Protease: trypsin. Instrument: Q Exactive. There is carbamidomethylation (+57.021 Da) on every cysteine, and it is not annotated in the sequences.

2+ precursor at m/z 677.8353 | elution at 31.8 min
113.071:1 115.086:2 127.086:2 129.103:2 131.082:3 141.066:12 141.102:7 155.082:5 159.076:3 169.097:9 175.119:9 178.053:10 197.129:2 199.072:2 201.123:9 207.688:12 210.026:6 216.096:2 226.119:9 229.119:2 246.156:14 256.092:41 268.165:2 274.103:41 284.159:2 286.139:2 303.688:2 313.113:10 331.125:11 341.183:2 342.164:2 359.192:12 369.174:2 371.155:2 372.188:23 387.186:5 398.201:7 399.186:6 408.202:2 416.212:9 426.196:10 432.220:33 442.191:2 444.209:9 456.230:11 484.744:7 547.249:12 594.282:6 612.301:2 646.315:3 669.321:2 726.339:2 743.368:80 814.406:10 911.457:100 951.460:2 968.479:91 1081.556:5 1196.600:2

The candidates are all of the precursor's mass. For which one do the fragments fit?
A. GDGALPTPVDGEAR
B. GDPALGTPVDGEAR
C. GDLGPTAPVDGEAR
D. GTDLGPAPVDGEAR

D (GTDLGPAPVDGEAR). Matched ions (b and y): 8 for A, 8 for B, 10 for C and 19 for D.

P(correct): 99%
Ion assignments:
| m/z | ion |
|---|---|
| 127.086 | internal GP-CO |
| 131.082 | a2 |
| 141.066 | b2-H2O |
| 141.102 | internal PA-CO |
| 155.082 | internal GP |
| 159.076 | b2 |
| 169.097 | internal PA |
| 175.119 | y1 |
| 197.129 | internal PV |
| 201.123 | internal DL-CO |
| 226.119 | internal GPA |
| 229.119 | internal DL |
| 246.156 | y2 |
| 256.092 | b3-H2O |
| 268.165 | internal LGP |
| 274.103 | b3 |
| 286.139 | internal DLG |
| 359.192 | a4 |
| 369.174 | b4-H2O |
| 372.188 | y7^2 |
| 387.186 | b4 |
| 416.212 | a5 |
| 426.196 | b5-H2O |
| 432.220 | y4 |
| 444.209 | b5 |
| 456.230 | y9^2 |
| 484.744 | y10^2 |
| 547.249 | y5 |
| 594.282 | b7-H2O |
| 612.301 | b7 |
| 646.315 | y6 |
| 669.321 | p-NH3^2 |
| 726.339 | y7-NH3 |
| 743.368 | y7 |
| 814.406 | y8 |
| 911.457 | y9 |
| 951.460 | y10-NH3 |
| 968.479 | y10 |
| 1081.556 | y11 |
| 1196.600 | y12 |